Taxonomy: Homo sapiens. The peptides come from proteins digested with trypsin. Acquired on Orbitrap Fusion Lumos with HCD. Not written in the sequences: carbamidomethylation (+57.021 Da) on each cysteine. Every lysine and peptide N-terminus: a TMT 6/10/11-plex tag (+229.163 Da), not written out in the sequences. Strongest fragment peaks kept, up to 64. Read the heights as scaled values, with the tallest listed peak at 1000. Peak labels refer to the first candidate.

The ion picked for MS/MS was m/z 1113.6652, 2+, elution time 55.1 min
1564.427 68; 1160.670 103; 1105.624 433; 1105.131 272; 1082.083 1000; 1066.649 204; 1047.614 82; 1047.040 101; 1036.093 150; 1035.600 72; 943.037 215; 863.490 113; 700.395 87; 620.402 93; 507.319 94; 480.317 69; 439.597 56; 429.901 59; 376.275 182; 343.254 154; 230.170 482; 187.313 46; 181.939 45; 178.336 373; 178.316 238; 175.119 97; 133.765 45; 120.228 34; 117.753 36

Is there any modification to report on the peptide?
No modifications to list.

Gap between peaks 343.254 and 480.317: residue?
The spacing comes out at 137.063. That corresponds to histidine (H), residue mass 137.059.

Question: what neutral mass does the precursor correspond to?
M = (m/z − 1.00728) × 2 = 2225.316 Da.

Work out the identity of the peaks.
- y(1), 376.275
- y(2), 507.319
- y(3), 620.402
- y(5), 863.490
- y(7), 1047.614
- b(1), 343.254
- b(2), 480.317
- b(5), 1066.649
- intact tag, 230.170

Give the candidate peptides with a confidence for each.
1. LHKNDIAINELMK - confident